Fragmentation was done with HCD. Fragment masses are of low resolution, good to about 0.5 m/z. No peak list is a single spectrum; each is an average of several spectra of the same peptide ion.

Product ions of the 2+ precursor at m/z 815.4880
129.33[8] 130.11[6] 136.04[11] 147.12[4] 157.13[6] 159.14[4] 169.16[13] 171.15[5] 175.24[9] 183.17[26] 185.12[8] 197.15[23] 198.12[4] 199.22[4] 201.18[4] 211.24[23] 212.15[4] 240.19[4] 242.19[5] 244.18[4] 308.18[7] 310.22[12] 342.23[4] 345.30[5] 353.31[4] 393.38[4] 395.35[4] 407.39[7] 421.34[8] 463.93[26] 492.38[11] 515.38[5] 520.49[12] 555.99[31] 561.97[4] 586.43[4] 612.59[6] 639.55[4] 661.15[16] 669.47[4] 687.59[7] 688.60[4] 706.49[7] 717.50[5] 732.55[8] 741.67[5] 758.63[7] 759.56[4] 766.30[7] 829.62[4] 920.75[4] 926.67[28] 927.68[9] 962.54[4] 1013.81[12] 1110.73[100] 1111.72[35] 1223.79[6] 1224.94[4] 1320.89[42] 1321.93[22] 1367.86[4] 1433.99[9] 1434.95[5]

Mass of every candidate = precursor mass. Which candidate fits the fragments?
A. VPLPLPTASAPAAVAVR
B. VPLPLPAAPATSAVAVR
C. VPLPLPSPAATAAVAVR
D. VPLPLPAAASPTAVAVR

C
Match counts for b and y ions: 19 for A, 20 for B, 23 for C and 19 for D.

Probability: 0.99
Annotation:
m/z 157.13: y(1)-H2O
m/z 169.16: a(2)
m/z 175.24: y(1)
m/z 197.15: b(2)
m/z 310.22: b(3)
m/z 345.30: y(3)
m/z 407.39: b(4)
m/z 463.93: y(10)++
m/z 492.38: a(5)
m/z 515.38: y(5)
m/z 520.49: b(5)
m/z 555.99: y(12)++
m/z 586.43: y(6)
m/z 612.59: y(13)++
m/z 661.15: y(14)++
m/z 669.47: y(7)-H2O
m/z 687.59: y(7)
m/z 688.60: y(7) 13C
m/z 717.50: y(15)++
m/z 758.63: y(8)
m/z 759.56: y(8) 13C
m/z 766.30: y(16)++
m/z 829.62: y(9)
m/z 926.67: y(10)
m/z 927.68: y(10) 13C
m/z 1013.81: y(11)
m/z 1110.73: y(12)
m/z 1111.72: y(12) 13C
m/z 1223.79: y(13)
m/z 1224.94: y(13) 13C
m/z 1320.89: y(14)
m/z 1321.93: y(14) 13C
m/z 1433.99: y(15)
m/z 1434.95: y(15) 13C